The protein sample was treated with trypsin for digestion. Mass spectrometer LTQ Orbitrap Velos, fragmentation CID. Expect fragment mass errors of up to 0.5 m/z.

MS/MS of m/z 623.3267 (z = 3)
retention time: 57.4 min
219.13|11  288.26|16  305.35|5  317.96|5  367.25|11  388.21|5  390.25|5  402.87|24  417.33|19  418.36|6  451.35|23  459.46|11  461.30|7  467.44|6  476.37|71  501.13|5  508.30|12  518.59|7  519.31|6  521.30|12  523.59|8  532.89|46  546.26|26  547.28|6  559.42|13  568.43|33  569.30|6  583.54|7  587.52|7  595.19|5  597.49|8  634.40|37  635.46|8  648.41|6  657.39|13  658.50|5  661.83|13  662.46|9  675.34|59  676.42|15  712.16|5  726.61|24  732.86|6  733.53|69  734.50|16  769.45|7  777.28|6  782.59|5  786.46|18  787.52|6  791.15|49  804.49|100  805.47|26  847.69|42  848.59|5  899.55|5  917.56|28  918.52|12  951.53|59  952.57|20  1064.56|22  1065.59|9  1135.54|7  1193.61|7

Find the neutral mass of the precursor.
That works out to 1866.958 Da: (m/z − 1.00728) × 3.

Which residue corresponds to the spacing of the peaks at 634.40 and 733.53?
Subtraction gives 99.13, which matches the residue mass of valine (V) (99.07).

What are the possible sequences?
(+304.21)-SELVAM(+15.99)LEEEELR, probability 0.99

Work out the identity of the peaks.
m/z 804.49: b5 or y6
m/z 476.37: b6(2+)
m/z 733.53: b4
m/z 951.53: b6
m/z 675.34: y5
m/z 791.15: b11(2+)
m/z 532.89: y8(2+) or b7(2+)
m/z 847.69: b12(2+)
m/z 634.40: b3
m/z 568.43: y9(2+)
m/z 917.56: y7
m/z 546.26: y4
m/z 402.87: y6(2+)
m/z 726.61: b10(2+)
m/z 1064.56: y8
m/z 952.57: b6 iso1
m/z 417.33: y3
m/z 786.46: b5-H2O or y6-H2O
m/z 288.26: y2
m/z 734.50: b4 iso1
m/z 676.42: y5 iso1
m/z 661.83: b9(2+)
m/z 559.42: y9-H2O(2+)
m/z 657.39: y5-H2O
m/z 521.30: b2
m/z 918.52: y7 iso1
m/z 459.46: y7(2+)
m/z 367.25: b4(2+)
m/z 1065.59: y8 iso1
m/z 635.46: b3 iso1
m/z 597.49: b8(2+)
m/z 1193.61: b8
m/z 1135.54: y9
m/z 547.28: y4 iso1
m/z 418.36: y3 iso1
m/z 467.44: b6-H2O(2+)
m/z 899.55: y7-H2O
m/z 658.50: y5-H2O iso1

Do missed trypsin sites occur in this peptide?
No missed sites.